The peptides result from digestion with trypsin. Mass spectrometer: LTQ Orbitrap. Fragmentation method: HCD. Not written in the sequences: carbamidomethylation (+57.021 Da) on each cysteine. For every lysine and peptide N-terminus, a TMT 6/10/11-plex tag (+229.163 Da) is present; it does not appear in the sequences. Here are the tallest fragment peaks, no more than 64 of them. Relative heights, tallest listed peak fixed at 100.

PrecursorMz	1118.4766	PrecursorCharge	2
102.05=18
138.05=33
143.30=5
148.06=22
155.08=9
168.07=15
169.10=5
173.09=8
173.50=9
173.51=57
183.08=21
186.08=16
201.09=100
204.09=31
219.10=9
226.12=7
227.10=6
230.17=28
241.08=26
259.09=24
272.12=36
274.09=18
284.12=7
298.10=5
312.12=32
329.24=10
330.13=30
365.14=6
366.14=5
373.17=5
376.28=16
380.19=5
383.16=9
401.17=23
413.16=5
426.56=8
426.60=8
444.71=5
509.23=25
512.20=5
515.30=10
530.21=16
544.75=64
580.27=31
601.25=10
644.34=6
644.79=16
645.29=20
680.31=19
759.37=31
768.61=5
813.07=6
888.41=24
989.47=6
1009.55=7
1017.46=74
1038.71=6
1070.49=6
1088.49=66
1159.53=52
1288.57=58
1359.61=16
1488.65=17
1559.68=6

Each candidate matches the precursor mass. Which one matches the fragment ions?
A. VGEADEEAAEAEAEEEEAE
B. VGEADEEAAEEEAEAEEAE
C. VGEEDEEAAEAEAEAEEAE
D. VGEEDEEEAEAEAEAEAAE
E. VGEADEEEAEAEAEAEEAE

Result: C, VGEEDEEAAEAEAEAEEAE.

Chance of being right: 99%
Fragment assignments:
148.06: y1
219.10: y2
329.24: b1
515.30: b3
644.34: b4
759.37: b5
888.41: b6
1017.46: b7
1088.49: b8
1159.53: b9
1288.57: b10
1359.61: b11
1488.65: b12
1559.68: b13
201.09: y2-H2O
330.13: y3-H2O
530.21: y5-H2O
1070.49: b8-H2O
989.47: a7
241.08: EE-H2O internal
259.09: EE internal
272.12: EAA internal
401.17: EEAA internal
102.05: E immonium
230.17: intact tag